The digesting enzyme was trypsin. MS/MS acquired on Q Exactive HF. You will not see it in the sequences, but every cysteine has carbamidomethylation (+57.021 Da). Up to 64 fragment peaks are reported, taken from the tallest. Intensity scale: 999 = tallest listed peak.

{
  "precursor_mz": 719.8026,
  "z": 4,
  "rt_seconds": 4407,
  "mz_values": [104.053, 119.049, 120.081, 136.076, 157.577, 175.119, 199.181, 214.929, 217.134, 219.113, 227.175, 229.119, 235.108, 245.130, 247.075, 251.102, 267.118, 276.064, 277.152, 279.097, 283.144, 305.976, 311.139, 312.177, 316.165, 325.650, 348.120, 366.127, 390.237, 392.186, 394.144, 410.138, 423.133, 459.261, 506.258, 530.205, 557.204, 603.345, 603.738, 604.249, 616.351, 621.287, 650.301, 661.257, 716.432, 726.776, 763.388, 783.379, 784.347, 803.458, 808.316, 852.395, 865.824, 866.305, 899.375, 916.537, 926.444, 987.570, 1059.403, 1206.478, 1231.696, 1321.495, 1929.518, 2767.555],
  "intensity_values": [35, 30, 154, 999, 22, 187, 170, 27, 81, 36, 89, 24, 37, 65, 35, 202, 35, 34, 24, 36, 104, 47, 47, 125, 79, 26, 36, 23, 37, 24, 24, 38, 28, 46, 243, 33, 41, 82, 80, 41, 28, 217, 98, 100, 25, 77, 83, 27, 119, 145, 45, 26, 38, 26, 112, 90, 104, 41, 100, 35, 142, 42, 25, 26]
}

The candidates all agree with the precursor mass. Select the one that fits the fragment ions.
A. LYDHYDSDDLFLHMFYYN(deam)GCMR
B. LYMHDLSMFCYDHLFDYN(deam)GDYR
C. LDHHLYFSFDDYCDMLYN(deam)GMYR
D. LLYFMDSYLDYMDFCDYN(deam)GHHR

D, which is LLYFMDSYLDYMDFCDYN(deam)GHHR. The b and y ions that match come to 3 for A, 2 for B, 3 for C and 18 for D.

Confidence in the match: confident
Peaks accounted for: 104.05 (Imm-M), 120.08 (Imm-F), 136.08 (Imm-Y), 175.12 (y(1)), 199.18 (a(2)), 227.18 (b(2)), 229.12 (internal LD), 247.08 (internal MD), 251.10 (internal SY), 276.06 (internal CD), 277.15 (internal LY), 279.10 (internal DY), 283.14 (internal YF-CO), 311.14 (internal YF), 312.18 (y(2)), 348.12 (internal DSY-H2O), 366.13 (internal DSY), 390.24 (b(3)), 394.14 (internal FMD), 410.14 (internal DYM), 423.13 (internal DFC), 506.26 (y(4)), 530.21 (y(8)++), 557.20 (internal YFMD), 603.74 (y(9)++), 604.25 (y(5)-NH3), 621.29 (y(5)), 661.26 (y(10)++), 726.78 (y(11)++), 783.38 (b(6)), 784.35 (y(6)), 808.32 (y(12)++), 852.40 (b(7)-H2O), 865.82 (y(13)++), 899.38 (y(7)), 1059.40 (y(8)), 1206.48 (y(9)), 1321.50 (y(10))